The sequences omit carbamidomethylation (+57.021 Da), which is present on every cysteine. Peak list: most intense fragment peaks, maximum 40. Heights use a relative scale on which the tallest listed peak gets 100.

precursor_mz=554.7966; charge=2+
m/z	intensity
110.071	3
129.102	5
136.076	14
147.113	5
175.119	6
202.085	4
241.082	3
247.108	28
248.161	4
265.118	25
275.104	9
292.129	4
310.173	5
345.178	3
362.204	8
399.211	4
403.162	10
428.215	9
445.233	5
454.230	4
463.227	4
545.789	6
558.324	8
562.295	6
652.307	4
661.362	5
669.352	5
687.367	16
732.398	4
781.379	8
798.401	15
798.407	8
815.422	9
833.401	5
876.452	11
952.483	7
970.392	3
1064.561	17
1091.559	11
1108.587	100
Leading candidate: RPSSPAPGPSR [90%]
PTMs: none | Mass error: +0.1 ppm | Share of listed intensity explained: 31% | Backbone bonds with an ion: 3 of 10 | Protein match: Histone H3-like centromeric protein A (Cenpa, O35216) | Neutral mass: 1107.579 Da | Order taken from the database: S3-S10
Peak assignments:
175.12 y1
428.22 y9^2
545.79 precursor-18^2
952.48 y10
1108.59 precursor

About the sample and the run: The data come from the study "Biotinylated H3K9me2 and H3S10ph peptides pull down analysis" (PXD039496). Sample: Mus musculus. Conditions of this sample: strain: EGFP-SSC cell line; material: spermatogonial stem cell lysate; time: 48 h differentiation co-culture; extract: biotin-streptavidin peptide pull-down, on-bead digest. The sample was digested using trypsin. Spectra from Orbitrap Fusion Lumos. Processing: isotope clusters collapsed and converted to charge 1; other peaks left as measured.